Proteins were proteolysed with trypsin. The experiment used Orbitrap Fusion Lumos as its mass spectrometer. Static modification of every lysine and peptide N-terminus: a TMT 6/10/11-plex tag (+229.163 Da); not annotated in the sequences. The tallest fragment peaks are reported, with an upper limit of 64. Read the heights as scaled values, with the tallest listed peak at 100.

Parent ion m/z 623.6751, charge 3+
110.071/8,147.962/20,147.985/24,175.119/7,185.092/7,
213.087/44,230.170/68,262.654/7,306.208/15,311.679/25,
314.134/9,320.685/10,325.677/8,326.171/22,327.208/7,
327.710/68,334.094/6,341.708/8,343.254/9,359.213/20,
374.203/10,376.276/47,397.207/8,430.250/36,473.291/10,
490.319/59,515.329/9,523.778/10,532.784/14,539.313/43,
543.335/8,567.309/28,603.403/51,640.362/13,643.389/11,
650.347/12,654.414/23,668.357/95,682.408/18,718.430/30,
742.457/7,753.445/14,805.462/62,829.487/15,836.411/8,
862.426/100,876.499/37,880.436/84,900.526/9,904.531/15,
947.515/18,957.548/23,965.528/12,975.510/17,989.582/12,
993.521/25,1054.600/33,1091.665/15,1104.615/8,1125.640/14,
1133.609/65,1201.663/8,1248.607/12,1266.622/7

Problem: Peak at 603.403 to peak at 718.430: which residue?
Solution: The spacing of 115.027 matches aspartate (D), whose residue mass is 115.027.

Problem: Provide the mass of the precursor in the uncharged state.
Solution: 1868.003 Da, where the mass equals 3 times (m/z − 1.00728).

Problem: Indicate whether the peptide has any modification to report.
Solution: No, none.

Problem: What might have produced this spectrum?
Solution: EAHTPDLASDLNK, almost certain

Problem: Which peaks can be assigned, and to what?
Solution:
ion	m/z
Imm-H	110.07
int PD-CO	185.09
int PD	213.09
tag ion	230.17
int TPD	314.13
b4-H2O 2+	325.68
int PDL	326.17
b1	359.21
b5-H2O 2+	374.20
y1	376.28
int PDLA	397.21
b2	430.25
y2-NH3	473.29
y2	490.32
b8-H2O 2+	523.78
b8 2+	532.78
a3	539.31
b3	567.31
y3	603.40
a4	640.36
b4-H2O	650.35
b4	668.36
y4	718.43
y5	805.46
b6-H2O	862.43
y6	876.50
b6	880.44
a7	965.53
b7-H2O	975.51
y7	989.58
b7	993.52
y8	1104.62
y9	1201.66
b10-H2O	1248.61
b10	1266.62

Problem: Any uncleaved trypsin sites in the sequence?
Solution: None present.

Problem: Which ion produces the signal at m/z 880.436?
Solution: The ion at m/z 880.436 is b6, corresponding to the first 6 residues (EAHTPD), charge 1+.